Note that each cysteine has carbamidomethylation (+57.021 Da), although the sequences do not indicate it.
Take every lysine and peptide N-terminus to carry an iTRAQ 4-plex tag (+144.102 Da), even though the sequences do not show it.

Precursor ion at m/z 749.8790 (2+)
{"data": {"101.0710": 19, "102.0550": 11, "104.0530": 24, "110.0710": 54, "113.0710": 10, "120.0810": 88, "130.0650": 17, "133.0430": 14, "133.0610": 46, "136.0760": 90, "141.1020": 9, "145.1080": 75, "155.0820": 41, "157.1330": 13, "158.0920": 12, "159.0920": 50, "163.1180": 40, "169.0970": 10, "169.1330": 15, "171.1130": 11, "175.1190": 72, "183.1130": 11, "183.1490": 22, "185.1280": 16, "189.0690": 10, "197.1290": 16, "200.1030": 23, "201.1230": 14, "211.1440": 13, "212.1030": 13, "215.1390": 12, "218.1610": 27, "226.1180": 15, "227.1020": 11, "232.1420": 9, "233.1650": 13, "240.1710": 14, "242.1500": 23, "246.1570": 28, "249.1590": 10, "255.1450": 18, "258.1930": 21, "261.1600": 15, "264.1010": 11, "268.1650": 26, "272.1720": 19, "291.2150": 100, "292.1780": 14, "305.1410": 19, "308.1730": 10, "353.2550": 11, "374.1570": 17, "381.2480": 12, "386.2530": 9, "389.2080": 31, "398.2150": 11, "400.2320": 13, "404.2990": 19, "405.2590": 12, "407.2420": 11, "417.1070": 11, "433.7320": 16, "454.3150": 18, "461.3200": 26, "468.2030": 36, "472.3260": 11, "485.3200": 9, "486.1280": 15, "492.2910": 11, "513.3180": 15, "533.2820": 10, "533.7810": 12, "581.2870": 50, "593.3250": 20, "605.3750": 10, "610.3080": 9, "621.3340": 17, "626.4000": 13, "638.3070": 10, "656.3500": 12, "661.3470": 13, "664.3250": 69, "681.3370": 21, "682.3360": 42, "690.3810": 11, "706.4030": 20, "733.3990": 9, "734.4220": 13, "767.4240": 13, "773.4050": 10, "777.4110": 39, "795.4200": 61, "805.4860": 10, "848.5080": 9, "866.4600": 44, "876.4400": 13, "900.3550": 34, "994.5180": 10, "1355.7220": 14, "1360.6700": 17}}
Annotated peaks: [(133.0610, "y1+ +N"), (264.1010, "y2+ +M"), (305.1410, "b1+ +C"), (468.2030, "b2+ +Y"), (581.2870, "b3+ +I"), (682.3360, "b4+ +T"), (795.4200, "b5+ +L"), (866.4600, "b6+ +A"), (994.5180, "b7+ +Q"), (664.3250, "b4-H2O+"), (777.4110, "b5-H2O+"), (767.4240, "a5+"), (242.1500, "ALG internal"), (101.0710, "immonium Q"), (104.0530, "immonium M"), (133.0430, "immonium C(cam)"), (136.0760, "immonium Y"), (145.1080, "intact tag")]
Candidate sequences:
1) CYITLAQALGMN, 0.99
Formula: C62[13C]3H107N16[15N]O19S2
Monoisotopic mass: 1497.7442 Da
Error: -0.5 ppm
Intensity explained: 31%
Bonds covered: 9 of 11
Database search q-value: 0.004
Source protein: Dynein axonemal heavy chain 8 (Dnah8, Q91XQ0)
Residues: 2069-2080
Neutral mass: 1497.743 Da
Termini: one end was not made by the enzyme
Residues whose order the peaks leave open: A8-G10

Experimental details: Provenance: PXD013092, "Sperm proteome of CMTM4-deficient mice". Sample source (organism): Mus musculus. Conditions of this sample: material: sperm; itraq mix: Cmtm4 knockout and wild type. Protease used: trypsin. Spectrometer: Q Exactive.